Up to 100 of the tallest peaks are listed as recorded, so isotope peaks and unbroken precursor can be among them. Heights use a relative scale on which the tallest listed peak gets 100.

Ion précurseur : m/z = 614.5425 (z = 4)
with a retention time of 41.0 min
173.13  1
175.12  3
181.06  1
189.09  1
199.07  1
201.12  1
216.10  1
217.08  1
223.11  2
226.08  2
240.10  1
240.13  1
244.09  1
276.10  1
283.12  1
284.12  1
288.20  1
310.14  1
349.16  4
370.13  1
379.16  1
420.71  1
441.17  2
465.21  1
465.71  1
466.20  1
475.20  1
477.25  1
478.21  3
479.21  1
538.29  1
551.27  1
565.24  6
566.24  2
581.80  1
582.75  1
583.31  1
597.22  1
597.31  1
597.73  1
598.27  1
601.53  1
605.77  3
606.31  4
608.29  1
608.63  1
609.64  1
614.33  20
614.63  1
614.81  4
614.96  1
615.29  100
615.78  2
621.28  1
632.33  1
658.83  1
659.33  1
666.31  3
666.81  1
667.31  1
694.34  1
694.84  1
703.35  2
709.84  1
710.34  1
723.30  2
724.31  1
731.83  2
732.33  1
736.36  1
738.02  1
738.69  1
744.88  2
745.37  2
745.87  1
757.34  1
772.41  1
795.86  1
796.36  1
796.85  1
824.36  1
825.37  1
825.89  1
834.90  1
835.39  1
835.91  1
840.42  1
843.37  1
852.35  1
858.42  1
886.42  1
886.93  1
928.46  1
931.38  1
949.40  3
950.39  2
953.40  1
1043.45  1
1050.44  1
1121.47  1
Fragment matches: 175.12 y(1) +R; 349.16 y(3) +AC; 478.21 y(4) +E; 565.24 y(5) +S; 283.12 y(5)^2; 723.30 y(7) +GT; 852.35 y(8) +E; 949.40 y(9) +P; 475.20 y(9)^2; 1050.44 y(10) +T; 1121.47 y(11) +A; 834.90 y(16)^2; 738.02 y(22)^3; 244.09 b(2) +EN; 703.35 b(14)^2; 931.38 y(9)-18; 466.20 y(9)-18^2; 825.89 y(16)-18^2; 226.08 b(2)-18; 370.13 b(4)-18; 441.17 b(5)-18; 658.83 b(13)-18^2; 694.34 b(14)-18^2; 744.88 b(15)-18^2; 745.37 b(15)-17^2; 858.42 b(17)-17^2; 886.42 b(18)-18^2; 216.10 a(2); 173.13 int. VT-28; 189.09 int. TS; 199.07 int. SE-18; 201.12 int. VT; 217.08 int. SE; 284.12 int. PEG; 479.21 y(4) 13C; 566.24 y(5) 13C; 659.33 b(13)-18^2 13C; 694.84 b(14)-18^2 13C; 724.31 y(7) 13C; 745.87 b(15)-17^2 13C; 886.93 b(18)-18^2 13C
Matches:
- ENSGAAEKPVTIHATPEGTSEACR, 99%
Calculated mass: 2454.1445 Da
Share of listed intensity explained: 24%
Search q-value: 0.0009

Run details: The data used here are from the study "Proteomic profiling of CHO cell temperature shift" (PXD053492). Species of origin: Cricetulus griseus. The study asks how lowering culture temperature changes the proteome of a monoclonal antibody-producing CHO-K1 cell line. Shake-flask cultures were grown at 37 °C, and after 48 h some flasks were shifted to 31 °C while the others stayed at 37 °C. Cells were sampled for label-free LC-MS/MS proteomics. Sample conditions: strain: CHO-K1 (monoclonal antibody producing); material: cells; medium: SFM-II; treatment: 37 °C (no shift). Peptides were produced with trypsin as the protease. Data were collected with HCD fragmentation on Orbitrap Eclipse.